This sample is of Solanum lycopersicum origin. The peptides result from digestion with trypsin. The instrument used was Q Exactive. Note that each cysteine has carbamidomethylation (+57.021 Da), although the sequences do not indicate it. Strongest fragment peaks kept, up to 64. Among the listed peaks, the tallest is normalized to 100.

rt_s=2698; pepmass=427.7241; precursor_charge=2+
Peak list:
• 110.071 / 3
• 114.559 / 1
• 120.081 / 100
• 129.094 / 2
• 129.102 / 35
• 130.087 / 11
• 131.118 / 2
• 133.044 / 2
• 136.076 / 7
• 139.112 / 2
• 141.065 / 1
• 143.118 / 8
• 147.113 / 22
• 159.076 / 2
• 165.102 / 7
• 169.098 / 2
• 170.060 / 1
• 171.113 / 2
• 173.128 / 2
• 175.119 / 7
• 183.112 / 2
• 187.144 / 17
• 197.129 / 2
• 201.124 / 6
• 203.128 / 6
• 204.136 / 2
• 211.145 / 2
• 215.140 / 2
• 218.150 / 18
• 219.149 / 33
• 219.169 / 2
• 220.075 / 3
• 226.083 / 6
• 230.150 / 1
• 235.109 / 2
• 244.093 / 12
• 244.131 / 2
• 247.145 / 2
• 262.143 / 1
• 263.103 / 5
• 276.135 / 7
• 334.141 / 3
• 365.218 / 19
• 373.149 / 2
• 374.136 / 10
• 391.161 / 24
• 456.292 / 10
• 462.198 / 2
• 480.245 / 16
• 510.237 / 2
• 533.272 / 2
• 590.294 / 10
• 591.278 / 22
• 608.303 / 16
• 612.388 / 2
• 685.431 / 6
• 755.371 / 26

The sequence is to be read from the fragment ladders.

The precursor, m/z 427.7241 with charge state 2+, has neutral mass 853.434 Da.

y-ion series, C-terminus onward, starting at 19.018 (water plus a proton):
y1 147.113: +128.095 = K
y2 218.150: +71.037 = A
y3 365.218: +147.068 = F
y4 480.245: +115.027 = D
y5 608.303: +128.058 = Q
y6 755.371: +147.068 = F
From the last y ion to the intact peptide (MH+): 99.07 = V

This spectrum was matched to VFQDFAK, which has a computed mass of 853.433 Da.

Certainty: 99%
Ion assignments: 120.081 (Imm-F) | 129.102 (y1-H2O+) | 130.087 (y1-NH3+) | 147.113 (y1+) | 201.124 (y2-NH3+) | 218.150 (y2+) | 219.149 (a2+) | 235.109 (internal-DF-CO) | 244.093 (internal-QD) | 247.145 (b2+) | 263.103 (internal-DF) | 276.135 (internal-FQ) | 334.141 (internal-DFA) | 365.218 (y3+) | 391.161 (internal-FQD) | 462.198 (internal-QDFA) | 480.245 (y4+) | 590.294 (y5-H2O+) | 591.278 (y5-NH3+) | 608.303 (y5+) | 755.371 (y6+)